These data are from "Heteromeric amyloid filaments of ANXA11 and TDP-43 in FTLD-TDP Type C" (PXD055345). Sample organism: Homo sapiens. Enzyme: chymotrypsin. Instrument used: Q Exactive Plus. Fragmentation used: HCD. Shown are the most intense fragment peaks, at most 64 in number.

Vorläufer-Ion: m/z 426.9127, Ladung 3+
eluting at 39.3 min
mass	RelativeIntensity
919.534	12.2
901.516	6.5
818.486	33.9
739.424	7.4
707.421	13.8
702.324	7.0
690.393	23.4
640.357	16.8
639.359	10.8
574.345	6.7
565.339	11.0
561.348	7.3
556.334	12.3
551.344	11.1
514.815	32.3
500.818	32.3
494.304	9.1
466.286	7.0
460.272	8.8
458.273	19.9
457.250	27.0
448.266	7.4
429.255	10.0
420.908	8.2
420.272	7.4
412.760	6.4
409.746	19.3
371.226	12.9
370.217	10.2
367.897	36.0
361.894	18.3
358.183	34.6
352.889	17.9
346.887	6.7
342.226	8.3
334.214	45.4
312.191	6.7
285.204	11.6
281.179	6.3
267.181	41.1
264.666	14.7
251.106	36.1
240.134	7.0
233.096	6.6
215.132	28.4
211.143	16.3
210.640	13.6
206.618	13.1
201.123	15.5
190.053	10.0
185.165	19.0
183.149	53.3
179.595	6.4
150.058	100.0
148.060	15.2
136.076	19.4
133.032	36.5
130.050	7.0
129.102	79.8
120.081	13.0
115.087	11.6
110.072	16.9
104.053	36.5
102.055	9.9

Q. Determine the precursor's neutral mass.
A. 1277.716 Da, the result of (m/z minus 1.00728) times 3.

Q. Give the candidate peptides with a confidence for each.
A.
1) RKYLEKPITM	near certain, 99%

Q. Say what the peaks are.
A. 150.058: y1; 104.053: Imm-M; 251.106: y2; 818.486: b6; 514.815: b8^2; 690.393: b5; 458.273: b7^2; 136.076: Imm-Y; 409.746: b6^2; 371.226: internal LEK; 556.334: b9-H2O^2; 285.204: b2; 565.339: b9^2; 102.055: Imm-E; 420.908: precursor-H2O^3; 420.272: a3; 448.266: b3; 561.348: b4; 312.191: internal PIT; 233.096: y2-H2O; 281.179: b4^2

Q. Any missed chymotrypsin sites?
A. 2; cleavage was missed after Y3 and L4.